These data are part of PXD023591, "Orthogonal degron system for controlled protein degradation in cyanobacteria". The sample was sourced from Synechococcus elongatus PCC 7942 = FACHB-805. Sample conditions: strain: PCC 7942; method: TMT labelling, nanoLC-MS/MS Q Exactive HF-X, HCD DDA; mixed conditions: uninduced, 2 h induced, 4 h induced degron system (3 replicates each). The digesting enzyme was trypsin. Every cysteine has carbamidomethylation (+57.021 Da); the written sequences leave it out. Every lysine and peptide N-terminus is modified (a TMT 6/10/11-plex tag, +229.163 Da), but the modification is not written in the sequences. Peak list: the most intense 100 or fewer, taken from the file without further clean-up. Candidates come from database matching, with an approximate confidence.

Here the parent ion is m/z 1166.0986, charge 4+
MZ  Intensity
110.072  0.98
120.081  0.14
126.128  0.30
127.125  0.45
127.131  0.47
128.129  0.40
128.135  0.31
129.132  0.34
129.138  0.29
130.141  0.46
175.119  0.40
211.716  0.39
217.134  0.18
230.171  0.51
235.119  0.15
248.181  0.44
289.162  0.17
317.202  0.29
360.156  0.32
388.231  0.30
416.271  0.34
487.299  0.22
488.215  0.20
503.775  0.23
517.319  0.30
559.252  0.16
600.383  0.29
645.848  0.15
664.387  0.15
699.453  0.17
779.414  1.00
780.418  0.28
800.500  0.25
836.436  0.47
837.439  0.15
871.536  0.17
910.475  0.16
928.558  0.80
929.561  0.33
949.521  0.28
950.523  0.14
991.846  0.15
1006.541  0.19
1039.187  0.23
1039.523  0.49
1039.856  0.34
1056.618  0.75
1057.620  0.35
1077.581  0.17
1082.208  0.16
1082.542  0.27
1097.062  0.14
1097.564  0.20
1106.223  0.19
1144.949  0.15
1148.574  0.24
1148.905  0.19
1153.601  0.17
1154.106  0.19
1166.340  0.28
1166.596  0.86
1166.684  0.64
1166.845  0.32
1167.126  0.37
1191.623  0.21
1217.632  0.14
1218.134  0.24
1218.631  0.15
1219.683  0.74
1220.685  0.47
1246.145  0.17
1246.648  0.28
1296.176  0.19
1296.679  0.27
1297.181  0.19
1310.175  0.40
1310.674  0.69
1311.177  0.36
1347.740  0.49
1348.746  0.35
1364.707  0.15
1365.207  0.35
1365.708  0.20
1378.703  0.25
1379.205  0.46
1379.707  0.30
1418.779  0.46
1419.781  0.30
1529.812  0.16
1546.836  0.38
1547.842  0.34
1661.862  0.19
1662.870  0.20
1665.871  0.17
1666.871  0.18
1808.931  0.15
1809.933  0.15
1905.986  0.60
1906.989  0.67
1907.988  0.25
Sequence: SVTFDGLGANVFIDDRQQLQGQHPFDQAQYQGATVLVVNR (confidence 99%)
Molecular formula: C203[13C]4H319N58[15N]O64; Calculated mass: 4660.3625 Da; Error: +0.6 ppm; Backbone bonds with an ion: 33 of 39; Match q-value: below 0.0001; Precursor neutral mass: 4660.365 Da; Stretches of unproven order: V11-D14, D15-Q18
Peak identities: b5 779.414 | H immonium 110.072 | y9 928.558 | y10 1056.618 | y11 1219.683 | b22++ M+1 1310.674 | y17 M+1 1906.989 | y17 1905.986 | whole tag 230.171 | y12 1347.740 | b26+++ M+1 1039.523 | tag reporter 127.131 | b6 836.436 | y11 M+1 1220.685 | tag reporter 130.141 | b23++ M+1 1379.205 | y13 1418.779 | tag reporter 127.125 | y1 175.119 | tag reporter 128.129 | b22++ 1310.175 | y14 1546.836 | b22++ M+2 1311.177 | y10 M+1 1057.620 | y12 M+1 1348.746 | tag reporter 129.132 | b26+++ M+2 1039.856 | y14 M+1 1547.842 | b2 416.271 | y9 M+1 929.561 | int. PFD 360.156 | tag reporter 128.135 | b23++ M+2 1379.707 | tag reporter 126.128 | b3 517.319 | y3 388.231 | y13 M+1 1419.781 | tag reporter 129.138 | y5 600.383 | b1 317.202 | b7 949.521 | b21++ M+1 1246.648 | b5 M+1 780.418 | y17 M+2 1907.988 | y7 800.500 | b23++ 1378.703 | b20++ M+1 1218.134 | b26+++ 1039.187 | y4 487.299 | b10 1191.623 | int. PFDQ 488.215 | b18++ M+1 1097.564 | y15 M+1 1662.870 | b8 1006.541 | b19++ M+1 1154.106 | y15 1661.862 | b14 M+1 1666.871 | b21++ 1246.145 | y8 871.536 | y6 699.453 | y2 289.162 | b9 1077.581 | b19++ 1153.601 | b14 1665.871 | y14-NH3 1529.812 | int. PFDQA 559.252 | b20++ M+2 1218.631 | y16 1808.931 | int. HP 235.119 | b4 664.387 | y16 M+1 1809.933 | b6 M+1 837.439 | b20++ 1217.632 | b7 M+1 950.523 | b18++ 1097.062 | F immonium 120.081